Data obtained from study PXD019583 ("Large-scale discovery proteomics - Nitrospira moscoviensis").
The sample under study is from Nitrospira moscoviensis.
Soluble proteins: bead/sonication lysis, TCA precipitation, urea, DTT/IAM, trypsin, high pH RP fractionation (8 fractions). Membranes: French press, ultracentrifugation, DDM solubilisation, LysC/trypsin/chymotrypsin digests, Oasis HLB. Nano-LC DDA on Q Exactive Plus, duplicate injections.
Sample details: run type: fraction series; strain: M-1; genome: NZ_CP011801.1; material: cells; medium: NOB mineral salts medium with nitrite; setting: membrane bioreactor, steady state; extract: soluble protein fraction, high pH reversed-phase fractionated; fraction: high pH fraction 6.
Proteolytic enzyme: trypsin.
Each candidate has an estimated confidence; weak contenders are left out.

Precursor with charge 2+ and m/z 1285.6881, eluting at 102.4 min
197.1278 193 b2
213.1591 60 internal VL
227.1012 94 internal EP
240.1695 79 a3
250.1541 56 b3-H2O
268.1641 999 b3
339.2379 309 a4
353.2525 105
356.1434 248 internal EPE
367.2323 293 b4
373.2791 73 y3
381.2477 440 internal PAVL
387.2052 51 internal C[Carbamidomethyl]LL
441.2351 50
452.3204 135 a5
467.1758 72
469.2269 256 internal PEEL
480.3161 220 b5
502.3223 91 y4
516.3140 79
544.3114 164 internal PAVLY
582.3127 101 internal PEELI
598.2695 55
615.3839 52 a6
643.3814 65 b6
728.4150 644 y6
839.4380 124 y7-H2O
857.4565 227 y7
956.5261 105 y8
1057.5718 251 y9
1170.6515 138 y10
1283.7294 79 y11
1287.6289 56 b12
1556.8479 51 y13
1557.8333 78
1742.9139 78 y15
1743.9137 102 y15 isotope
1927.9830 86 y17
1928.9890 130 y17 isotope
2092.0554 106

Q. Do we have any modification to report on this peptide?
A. Yes. Present: carbamidomethylation on C11.

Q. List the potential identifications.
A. VPAVLYGQGEC[Carbamidomethyl]LLLTVEPEELIK (very high)

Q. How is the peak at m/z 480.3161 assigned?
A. m/z 480.3161 is identified as b5, representing the first 5 residues (VPAVL), charge 1+.

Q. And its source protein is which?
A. Large ribosomal subunit protein bL25 (rplY, A0A0K2G7Z5), residues 27 to 49.

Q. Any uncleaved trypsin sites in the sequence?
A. No missed sites.